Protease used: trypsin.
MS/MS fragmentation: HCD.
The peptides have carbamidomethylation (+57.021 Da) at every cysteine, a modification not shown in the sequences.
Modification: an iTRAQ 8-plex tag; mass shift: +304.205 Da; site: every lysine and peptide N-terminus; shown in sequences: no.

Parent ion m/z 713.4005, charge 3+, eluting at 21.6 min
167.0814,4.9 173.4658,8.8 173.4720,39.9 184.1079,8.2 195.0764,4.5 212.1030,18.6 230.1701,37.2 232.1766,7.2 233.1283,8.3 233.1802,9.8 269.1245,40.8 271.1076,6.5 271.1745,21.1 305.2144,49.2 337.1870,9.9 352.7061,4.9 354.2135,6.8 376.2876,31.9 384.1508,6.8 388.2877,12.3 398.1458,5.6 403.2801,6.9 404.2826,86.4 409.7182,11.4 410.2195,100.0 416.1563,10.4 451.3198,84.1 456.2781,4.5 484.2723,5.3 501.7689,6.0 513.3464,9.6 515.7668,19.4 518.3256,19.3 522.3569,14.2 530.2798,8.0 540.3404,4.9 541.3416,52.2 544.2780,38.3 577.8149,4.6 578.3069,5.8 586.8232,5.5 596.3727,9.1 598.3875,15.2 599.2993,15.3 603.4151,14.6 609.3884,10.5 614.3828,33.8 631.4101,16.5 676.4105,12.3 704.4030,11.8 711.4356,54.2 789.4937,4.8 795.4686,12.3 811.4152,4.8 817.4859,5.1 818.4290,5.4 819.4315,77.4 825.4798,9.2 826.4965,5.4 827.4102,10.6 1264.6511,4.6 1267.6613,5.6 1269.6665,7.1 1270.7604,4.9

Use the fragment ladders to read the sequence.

With a charge of 3+, the precursor at m/z 713.4005 amounts to 2137.180 Da as a neutral molecule.

Series: y; read from: C-terminus; start: water plus a proton (19.018):
y1 451.3198: +432.3020 = K(+304.21)
y2 614.3828: +163.0630 = Y
y3 711.4356: +97.0528 = P
y4 825.4798: +114.0442 = N
Taking the last y ion from MH+ leaves 1312.71 = a stretch of undetermined residues

In the b series, reading runs from the N-terminus and begins at a proton (1.007):
b1 404.2826: +403.2753 = V with the terminal +304.21
b2 541.3416: +137.0590 = H
b3 704.4030: +163.0614 = Y
b4 819.4315: +115.0285 = D

b 819.4315 plus y 825.4798 differs from the neutral mass plus two protons by 494.28 = a stretch of undetermined residues

Sequence with mass gaps: VHYD[494.28]NPYK.

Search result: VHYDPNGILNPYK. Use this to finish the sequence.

The gap of 494.28 is PNGIL, calculated 494.285.
Total: 2137.178 Da calculated, 2137.180 Da from the precursor.

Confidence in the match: near certain
Peak annotations:
451.32 → y1
614.38 → y2
711.44 → y3
825.48 → y4
404.28 → b1
541.34 → b2
271.17 → b2^2
704.40 → b3
352.71 → b3^2
819.43 → b4
410.22 → b4^2
515.77 → b6^2
544.28 → b7^2
596.37 → y2-18
376.29 → a1
513.35 → a2
676.41 → a3
184.11 → internal PN-28
212.10 → internal PN
269.12 → internal PNG
384.15 → internal DPNG
416.16 → internal HYD
305.21 → intact tag
826.50 → y4 isotope